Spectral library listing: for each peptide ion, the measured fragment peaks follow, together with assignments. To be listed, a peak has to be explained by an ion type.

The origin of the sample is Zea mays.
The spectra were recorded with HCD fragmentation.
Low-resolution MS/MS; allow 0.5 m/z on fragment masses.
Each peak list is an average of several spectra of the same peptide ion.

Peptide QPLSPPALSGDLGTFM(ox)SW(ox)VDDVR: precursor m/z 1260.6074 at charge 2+
pic 175.1 intensité 20 <y1>
pic 198.2 intensité 8 <a2>
pic 208.2 intensité 14 <b2-H2O>
pic 226.1 intensité 8 <b2>
pic 274.2 intensité 62 <y2>
pic 321.1 intensité 8 <b3-H2O>
pic 322.2 intensité 11 <b3-NH3>
pic 339.1 intensité 21 <b3>
pic 389.1 intensité 22 <y3>
pic 408.2 intensité 32 <b4-H2O>
pic 426.1 intensité 9 <b4>
pic 504.1 intensité 9 <y4>
pic 505.2 intensité 9 <b5-H2O>
pic 786.3 intensité 10 <b8-H2O>
pic 804.3 intensité 15 <b8>
pic 892.4 intensité 19 <y7>
pic 1039.3 intensité 20 <y8>
pic 1047.8 intensité 100 <y19^2>
pic 1251.8 intensité 80 <precursor-H2O^2>
pic 1457.6 intensité 10 <y12>
Assignment confidence: 99%

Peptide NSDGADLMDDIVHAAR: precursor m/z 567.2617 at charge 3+
pic 157.1 intensité 30 <y1-H2O>
pic 174.2 intensité 32 <a2>
pic 175.2 intensité 33 <y1>
pic 184.1 intensité 9 <b2-H2O>
pic 185.1 intensité 22 <b2-NH3>
pic 202.1 intensité 32 <b2>
pic 229.2 intensité 14 <y2-NH3>
pic 246.2 intensité 15 <y2>
pic 300.1 intensité 15 <b3-NH3 or y3-NH3>
pic 317.2 intensité 41 <y3 or b3>
pic 357.2 intensité 11 <b4-NH3>
pic 448.9 intensité 18 <y8^2>
pic 454.3 intensité 78 <y4>
pic 455.2 intensité 10 <y4+i>
pic 514.4 intensité 41 <y9^2>
pic 553.4 intensité 59 <y5>
pic 554.4 intensité 13 <y5+i>
pic 570.9 intensité 29 <y10^2>
pic 628.4 intensité 26 <y11^2>
pic 666.5 intensité 38 <y6>
pic 667.5 intensité 10 <y6+i>
pic 692.5 intensité 21 <b13^2 or y13^2>
pic 750.0 intensité 13 <y14^2>
pic 781.5 intensité 45 <y7>
pic 782.5 intensité 11 <y7+i>
pic 896.6 intensité 100 <y8>
pic 897.6 intensité 29 <y8+i>
pic 1027.6 intensité 90 <y9>
pic 1028.6 intensité 29 <y9+i>
pic 1140.7 intensité 18 <y10>
pic 1255.7 intensité 17 <y11>
Assignment confidence: 99%